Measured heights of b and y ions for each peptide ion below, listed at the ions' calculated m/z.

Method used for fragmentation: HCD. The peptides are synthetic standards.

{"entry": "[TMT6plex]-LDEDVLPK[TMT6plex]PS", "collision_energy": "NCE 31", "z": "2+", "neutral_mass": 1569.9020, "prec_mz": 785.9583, "peaks": [[684.911, 100.0, "b8++"], [657.413, 52.0, "y4"], [914.503, 36.0, "b6"], [702.351, 33.0, "b4"], [801.419, 21.0, "b5"], [458.281, 19.0, "b2"], [770.497, 13.0, "y5"], [869.566, 13.0, "y6"], [343.254, 12.0, "b1"], [1113.635, 7.0, "y8"], [587.324, 6.0, "b3"], [733.437, 4.0, "b9++"], [984.593, 4.0, "y7"], [1228.662, 4.0, "y9"], [203.103, 3.0, "y2"], [560.361, 3.0, "y3"]]}

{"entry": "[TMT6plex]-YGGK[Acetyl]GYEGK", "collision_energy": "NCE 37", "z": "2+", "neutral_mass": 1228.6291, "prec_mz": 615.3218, "peaks": [[734.403, 100.0, "b5"], [204.134, 63.0, "y2"], [897.467, 52.0, "b6"], [677.382, 40.0, "b4"], [1026.509, 37.0, "b7"], [147.113, 23.0, "y1"], [333.177, 16.0, "y3"], [367.705, 13.0, "b5++"], [507.276, 13.0, "b3"], [393.234, 12.0, "b1"], [1083.531, 12.0, "b8"], [450.255, 11.0, "b2"], [553.262, 10.0, "y5"], [339.195, 9.0, "b4++"], [837.410, 8.0, "y8"]]}

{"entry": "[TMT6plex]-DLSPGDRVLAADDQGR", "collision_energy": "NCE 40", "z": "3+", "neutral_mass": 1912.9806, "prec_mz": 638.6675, "peaks": [[360.199, 100.0, "y3"], [545.313, 54.0, "b3"], [777.902, 50.0, "b13++"], [475.226, 40.0, "y4"], [345.197, 35.0, "b1"], [175.119, 34.0, "y1"], [720.388, 30.0, "b12++"], [785.403, 30.0, "y15++"], [845.411, 30.0, "y8"], [732.327, 28.0, "y7"], [550.794, 24.0, "y10++"], [458.281, 22.0, "b2"], [814.414, 22.0, "b6"], [944.480, 20.0, "y9"], [485.761, 19.0, "b7++"], [661.290, 16.0, "y6"], [627.356, 13.0, "b10++"], [699.387, 9.0, "b5"], [590.253, 8.0, "y5"], [591.838, 8.0, "b9++"], [662.875, 8.0, "b11++"], [685.345, 8.0, "y13++"], [232.140, 6.0, "y2"], [870.442, 5.0, "b15++"], [535.296, 4.0, "b8++"], [728.861, 4.0, "y14++"], [841.931, 4.0, "b14++"], [642.366, 1.0, "b4"]]}

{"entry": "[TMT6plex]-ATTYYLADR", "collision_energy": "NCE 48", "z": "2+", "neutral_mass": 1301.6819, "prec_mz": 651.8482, "peaks": [[175.119, 100.0, "y1"], [503.303, 39.0, "b3"], [666.366, 29.0, "b4"], [301.207, 26.0, "b1"], [402.255, 20.0, "b2"], [290.146, 8.0, "y2"], [829.429, 8.0, "b5"], [361.183, 7.0, "y3"], [474.267, 4.0, "y4"], [637.330, 3.0, "y5"], [800.394, 2.0, "y6"], [901.441, 1.0, "y7"], [942.513, 1.0, "b6"], [1002.489, 1.0, "y8"]]}